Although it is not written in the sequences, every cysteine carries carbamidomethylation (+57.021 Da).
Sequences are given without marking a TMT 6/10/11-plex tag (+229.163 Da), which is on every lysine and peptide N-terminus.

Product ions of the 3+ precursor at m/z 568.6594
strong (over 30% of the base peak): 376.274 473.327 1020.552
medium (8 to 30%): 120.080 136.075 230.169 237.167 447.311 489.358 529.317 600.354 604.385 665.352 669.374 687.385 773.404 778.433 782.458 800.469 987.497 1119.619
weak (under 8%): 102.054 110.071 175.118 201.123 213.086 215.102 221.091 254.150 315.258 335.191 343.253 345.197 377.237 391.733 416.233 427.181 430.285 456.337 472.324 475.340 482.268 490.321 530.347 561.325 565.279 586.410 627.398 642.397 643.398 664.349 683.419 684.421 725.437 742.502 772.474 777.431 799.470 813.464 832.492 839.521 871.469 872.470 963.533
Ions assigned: y1 +K = 376.274, y2 +L = 489.358, y3 +D = 604.385, y5 +DL = 832.492, b1 +I = 343.253, b2 +S = 430.285, b3 +M = 561.325, b5 +PD = 773.404, b6 +V = 872.470, b7 +D = 987.497, a1 = 315.258, int PDVD = 427.181, cleaved tag = 230.169
Top candidate: ISMPDVDLDLK
Probability correct: 0.99
Other candidates: none
Formula: C70[13C]8H132N14[15N]2O23S | Precursor mass error: -1.0 ppm | Bonds covered: 9 of 10 | Protein match: AHNAK nucleoprotein (AHNAK, A0ABI8ARF9) | Species: Felis catus | Order not fixed by the main ion series: P4-D5
Probably co-isolated: DYGVLLEGPGIALR [z=3] - y1 = 175.118, y4 = 472.324, b3 = 565.279, b4 = 664.349, y7 = 683.419, b5 = 777.431

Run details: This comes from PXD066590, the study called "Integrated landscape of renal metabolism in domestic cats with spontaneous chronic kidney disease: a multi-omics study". The material is from Felis catus. Sample conditions: material: kidney cortex. The protease used was trypsin. What were the spectra measured on? Orbitrap Fusion Lumos.